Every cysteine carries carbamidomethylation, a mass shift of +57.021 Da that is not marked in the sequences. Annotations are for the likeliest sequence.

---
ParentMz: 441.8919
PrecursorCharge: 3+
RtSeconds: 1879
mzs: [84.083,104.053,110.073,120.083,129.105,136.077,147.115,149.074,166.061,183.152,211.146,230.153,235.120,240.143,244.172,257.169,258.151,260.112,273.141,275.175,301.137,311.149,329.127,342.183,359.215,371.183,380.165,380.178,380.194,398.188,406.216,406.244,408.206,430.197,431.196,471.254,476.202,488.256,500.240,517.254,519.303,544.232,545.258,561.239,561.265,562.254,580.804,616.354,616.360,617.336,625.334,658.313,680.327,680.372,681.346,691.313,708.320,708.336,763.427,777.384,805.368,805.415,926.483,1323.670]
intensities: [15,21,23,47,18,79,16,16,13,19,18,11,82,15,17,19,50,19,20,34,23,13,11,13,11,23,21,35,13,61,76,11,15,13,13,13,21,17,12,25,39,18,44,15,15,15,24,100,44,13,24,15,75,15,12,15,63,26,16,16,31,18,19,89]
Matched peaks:
- y1, 147.115
- y2, 275.175
- y3, 406.216
- y4, 519.303
- y5, 616.354
- y6, 763.427
- y7, 926.483
- y9++, 580.804
- b3, 398.188
- b4, 561.239
- b5, 708.320
- b6, 805.368
- y2-NH3, 258.151
- b3-H2O, 380.178
- a5, 680.327
- a6, 777.384
- precursor, 1323.670
- internal-PHYF, 545.258
- immonium M, 104.053
- immonium H, 110.073
- immonium F, 120.083
- immonium Y, 136.077
Ranking:
* YPHYFPIMQK, 99%
PTMs: none; Theoretical neutral mass: 1322.6482 Da; Precursor error: +4.3 ppm; Bond coverage: 8 of 9; Measured neutral mass: 1322.654 Da

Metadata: The sample was sourced from Schistosoma haematobium. Adult/egg ES from 72 h serum-free Basch culture, tegument by freeze/thaw/vortex, SEA by urea/SDS lysis; OFFGEL fractionation (24 fractions) or in-solution trypsin digest; C18 nanoLC, TripleTOF 5600 DDA (IDA, top 20). Sample details: run type: fraction series; strain: Egyptian strain; extract: OFFGEL fraction, trypsin digest; fraction: 21. Peptides were generated by digestion with trypsin. Source instrument: TripleTOF 5600.